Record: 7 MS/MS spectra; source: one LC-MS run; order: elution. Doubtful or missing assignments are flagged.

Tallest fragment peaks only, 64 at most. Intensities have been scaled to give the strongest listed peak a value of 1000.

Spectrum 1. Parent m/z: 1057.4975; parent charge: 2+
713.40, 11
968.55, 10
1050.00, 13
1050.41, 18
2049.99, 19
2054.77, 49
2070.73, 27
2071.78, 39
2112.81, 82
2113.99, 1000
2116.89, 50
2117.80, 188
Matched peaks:
2113.99: parent
Suggested sequence: GDKVNVVLWSGSSM(ox)FDNSR
Probability: 0.60
Measured neutral mass: 2112.980 Da

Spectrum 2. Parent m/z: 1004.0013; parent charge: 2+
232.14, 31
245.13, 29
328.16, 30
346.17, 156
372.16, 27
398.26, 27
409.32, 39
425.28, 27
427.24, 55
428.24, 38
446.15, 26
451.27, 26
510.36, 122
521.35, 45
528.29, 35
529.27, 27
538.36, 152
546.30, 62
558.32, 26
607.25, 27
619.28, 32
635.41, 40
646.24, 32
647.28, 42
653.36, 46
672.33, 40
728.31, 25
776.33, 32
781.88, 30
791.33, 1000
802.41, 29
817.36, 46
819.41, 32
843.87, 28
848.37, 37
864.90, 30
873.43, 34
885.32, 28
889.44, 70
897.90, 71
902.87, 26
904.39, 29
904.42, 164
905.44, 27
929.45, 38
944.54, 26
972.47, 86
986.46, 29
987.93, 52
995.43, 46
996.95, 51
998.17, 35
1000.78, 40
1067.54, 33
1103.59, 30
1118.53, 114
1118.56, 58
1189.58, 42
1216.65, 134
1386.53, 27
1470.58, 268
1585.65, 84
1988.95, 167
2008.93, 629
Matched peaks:
232.14: y2
607.25: y5
791.33: y7
904.42: y8
1118.56: y10
1189.58: y11
781.88: y15++
245.13: b2
346.17: b3
546.30: b5
889.44: b9
1103.59: b11
1216.65: b12
873.43: y17-NH3++
328.16: b3-H2O
427.24: b4-H2O
528.29: b5-H2O
672.33: b7-H2O
972.47: b10-H2O
Suggested sequence: MLTVTSGQATLIPSMDEGR
Probability: 0.99
Molecular formula: C83H143N23O30S2
Theoretical neutral mass: 2005.9813 Da
Measured neutral mass: 2005.988 Da

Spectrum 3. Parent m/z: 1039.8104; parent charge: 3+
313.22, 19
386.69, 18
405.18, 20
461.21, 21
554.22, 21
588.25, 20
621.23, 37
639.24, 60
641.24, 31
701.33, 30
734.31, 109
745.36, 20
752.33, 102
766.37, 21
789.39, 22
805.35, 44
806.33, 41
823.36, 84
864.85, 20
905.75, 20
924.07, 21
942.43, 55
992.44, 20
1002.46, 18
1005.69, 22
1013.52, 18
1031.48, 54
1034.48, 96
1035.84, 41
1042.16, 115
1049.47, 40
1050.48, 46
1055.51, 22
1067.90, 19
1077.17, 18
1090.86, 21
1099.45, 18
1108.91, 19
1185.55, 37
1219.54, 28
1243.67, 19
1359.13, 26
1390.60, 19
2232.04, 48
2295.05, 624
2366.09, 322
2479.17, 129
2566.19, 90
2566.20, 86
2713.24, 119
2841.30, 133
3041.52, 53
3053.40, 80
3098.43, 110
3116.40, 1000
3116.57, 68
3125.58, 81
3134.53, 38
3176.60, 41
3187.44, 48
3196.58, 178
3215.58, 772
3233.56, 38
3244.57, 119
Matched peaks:
588.25: y4
701.33: y5
386.69: y6++
1013.52: y8
2295.05: y19
2366.09: y20
2479.17: y21
2566.20: y22
2713.24: y23
2841.30: y24
405.18: b3
639.24: b5
752.33: b6
823.36: b7
621.23: b5-H2O
734.31: b6-H2O
805.35: b7-H2O
806.33: b7-NH3
1002.46: b9-NH3
Suggested sequence: FEQM(ox)SIAPVVYNYC(cam)DEAAQIALHM(ox)ER
Probability: 0.90
Molecular formula: C135H205N35O44S3
Theoretical neutral mass: 3116.4042 Da
Measured neutral mass: 3116.409 Da

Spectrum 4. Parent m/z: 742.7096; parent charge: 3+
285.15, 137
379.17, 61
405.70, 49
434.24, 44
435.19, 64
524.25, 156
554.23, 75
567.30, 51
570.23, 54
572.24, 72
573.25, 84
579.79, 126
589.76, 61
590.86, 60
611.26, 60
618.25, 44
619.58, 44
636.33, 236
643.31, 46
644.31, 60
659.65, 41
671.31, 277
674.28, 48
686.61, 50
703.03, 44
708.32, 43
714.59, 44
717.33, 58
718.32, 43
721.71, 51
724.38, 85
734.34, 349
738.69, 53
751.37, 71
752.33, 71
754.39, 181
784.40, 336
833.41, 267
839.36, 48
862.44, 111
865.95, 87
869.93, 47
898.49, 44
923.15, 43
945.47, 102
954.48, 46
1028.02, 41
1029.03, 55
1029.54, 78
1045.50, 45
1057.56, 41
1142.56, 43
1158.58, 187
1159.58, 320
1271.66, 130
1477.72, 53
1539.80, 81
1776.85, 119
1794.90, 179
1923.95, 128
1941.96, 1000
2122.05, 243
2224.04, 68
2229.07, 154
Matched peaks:
434.24: y3
734.34: y6
833.41: y7
1158.58: y10
579.79: y10++
1271.66: y11
636.33: y11++
754.39: y13++
862.44: y15++
1794.90: y16
1941.96: y17
1028.02: y18++
285.15: b3
717.33: y6-NH3
1923.95: y17-H2O
839.36: b8-NH3
Suggested sequence: NGIFADTHVLPDIVNEGTWK
Probability: 0.99
Molecular formula: C101H152N26O31
Theoretical neutral mass: 2225.1117 Da
Measured neutral mass: 2225.107 Da

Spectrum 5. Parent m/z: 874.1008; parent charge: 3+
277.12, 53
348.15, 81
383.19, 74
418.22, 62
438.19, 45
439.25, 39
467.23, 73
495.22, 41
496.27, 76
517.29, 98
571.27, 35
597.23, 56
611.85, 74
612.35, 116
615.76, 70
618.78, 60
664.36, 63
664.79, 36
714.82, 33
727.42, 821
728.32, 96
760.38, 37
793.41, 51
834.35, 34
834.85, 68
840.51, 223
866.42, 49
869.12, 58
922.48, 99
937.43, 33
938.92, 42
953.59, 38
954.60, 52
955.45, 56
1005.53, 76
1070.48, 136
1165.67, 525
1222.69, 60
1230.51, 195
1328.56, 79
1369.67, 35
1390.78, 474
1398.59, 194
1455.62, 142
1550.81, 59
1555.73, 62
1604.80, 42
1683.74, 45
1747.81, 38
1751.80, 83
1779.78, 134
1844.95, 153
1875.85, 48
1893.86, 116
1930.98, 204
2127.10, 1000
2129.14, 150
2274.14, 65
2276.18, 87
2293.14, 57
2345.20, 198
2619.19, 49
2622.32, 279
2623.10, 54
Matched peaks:
418.22: y3
517.29: y4
727.42: y6
840.51: y7
953.59: y8
1165.67: y10
1222.69: y11
611.85: y11++
1390.78: y13
1550.81: y14
955.45: b8
1070.48: b9
1230.51: b10
615.76: b10++
1398.59: b12
1455.62: b13
728.32: b13++
834.35: b15++
1893.86: b17
1875.85: b17-H2O
383.19: internal GPDI
438.19: internal PAGPD
439.25: internal PDII
834.85: b15++ iso1
Suggested sequence: EVHVM(ox)ETLDC(cam)PAGPDIIPIVGWR
Probability: 0.90
Molecular formula: C116H182N30O35S2
Theoretical neutral mass: 2619.2825 Da
Measured neutral mass: 2619.281 Da

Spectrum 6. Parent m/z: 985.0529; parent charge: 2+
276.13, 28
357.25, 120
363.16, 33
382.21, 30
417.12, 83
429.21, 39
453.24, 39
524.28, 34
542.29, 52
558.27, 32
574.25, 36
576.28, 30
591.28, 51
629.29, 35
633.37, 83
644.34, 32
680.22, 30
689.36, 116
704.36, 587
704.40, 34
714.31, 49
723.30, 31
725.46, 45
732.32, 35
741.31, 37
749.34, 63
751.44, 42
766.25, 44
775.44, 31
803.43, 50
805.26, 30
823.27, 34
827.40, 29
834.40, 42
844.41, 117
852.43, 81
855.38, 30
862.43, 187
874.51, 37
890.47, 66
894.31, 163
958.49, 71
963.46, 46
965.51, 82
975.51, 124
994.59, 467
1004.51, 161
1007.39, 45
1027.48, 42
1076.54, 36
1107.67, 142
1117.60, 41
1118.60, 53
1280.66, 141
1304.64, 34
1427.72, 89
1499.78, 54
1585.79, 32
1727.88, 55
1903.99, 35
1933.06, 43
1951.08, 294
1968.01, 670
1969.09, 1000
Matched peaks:
357.25: y3
994.59: y9
1107.67: y10
276.13: b2
363.16: b3
591.28: b5
749.34: b7
862.43: b8
975.51: b9
1499.78: b14
574.25: b5-NH3
732.32: b7-NH3
844.41: b8-H2O
958.49: b9-NH3
1969.09: parent
Suggested sequence: QFSLDTGILPENIAILPK
Probability: 0.90
Molecular formula: C91H149N21O27
Theoretical neutral mass: 1968.0932 Da
Measured neutral mass: 1968.091 Da
Looks chimeric with: IGAAASAFYINDAATLFPR (2+, m/z 985.01): b7 542.29, y5 633.37, b8 689.36, y6 704.40, y7 775.44, b9 852.43, y8 890.47, b10 965.51, y9 1004.51, y10 1117.60, y11 1280.66, y12 1427.72, y14 1585.79, y16 1727.88

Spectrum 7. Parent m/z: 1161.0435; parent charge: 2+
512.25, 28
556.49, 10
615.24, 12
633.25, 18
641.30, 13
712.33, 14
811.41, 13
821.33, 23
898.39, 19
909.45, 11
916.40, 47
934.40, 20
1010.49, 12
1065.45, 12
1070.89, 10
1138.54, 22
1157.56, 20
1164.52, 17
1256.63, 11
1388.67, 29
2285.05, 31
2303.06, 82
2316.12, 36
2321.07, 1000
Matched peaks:
512.25: y4
641.30: y5
712.33: y6
811.41: y7
1010.49: y9
1157.56: y10
1256.63: y11
633.25: b7
821.33: b9
934.40: b10
1065.45: b11
1164.52: b12
615.24: b7-H2O
916.40: b10-H2O
2321.07: parent
Suggested sequence: GGDSSTQSTIMVFQAVAEYMAK
Probability: 0.90
Molecular formula: C99H157N25O35S2
Theoretical neutral mass: 2320.0715 Da
Measured neutral mass: 2320.072 Da

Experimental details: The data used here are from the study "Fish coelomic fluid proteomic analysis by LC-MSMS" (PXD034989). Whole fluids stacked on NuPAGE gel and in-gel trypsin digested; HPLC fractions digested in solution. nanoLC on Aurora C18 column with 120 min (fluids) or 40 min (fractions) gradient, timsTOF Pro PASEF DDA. Digestion protease: trypsin. Instrument | timsTOF Pro.